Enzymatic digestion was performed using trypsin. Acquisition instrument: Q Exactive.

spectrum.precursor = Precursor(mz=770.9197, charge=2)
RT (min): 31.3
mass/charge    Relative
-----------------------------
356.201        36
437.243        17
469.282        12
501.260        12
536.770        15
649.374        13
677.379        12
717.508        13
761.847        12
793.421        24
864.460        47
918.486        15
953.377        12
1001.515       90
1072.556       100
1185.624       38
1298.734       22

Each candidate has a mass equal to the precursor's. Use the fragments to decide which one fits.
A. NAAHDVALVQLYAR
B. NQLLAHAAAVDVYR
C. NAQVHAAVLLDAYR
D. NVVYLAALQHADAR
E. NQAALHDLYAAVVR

B, i.e. NQLLAHAAAVDVYR.

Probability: 99%
Matched peaks: 437.243 -> y3, 793.421 -> y7, 864.460 -> y8, 1001.515 -> y9, 501.260 -> y9²⁺, 1072.556 -> y10, 536.770 -> y10²⁺, 1185.624 -> y11, 1298.734 -> y12, 469.282 -> b4, 677.379 -> b6, 649.374 -> a6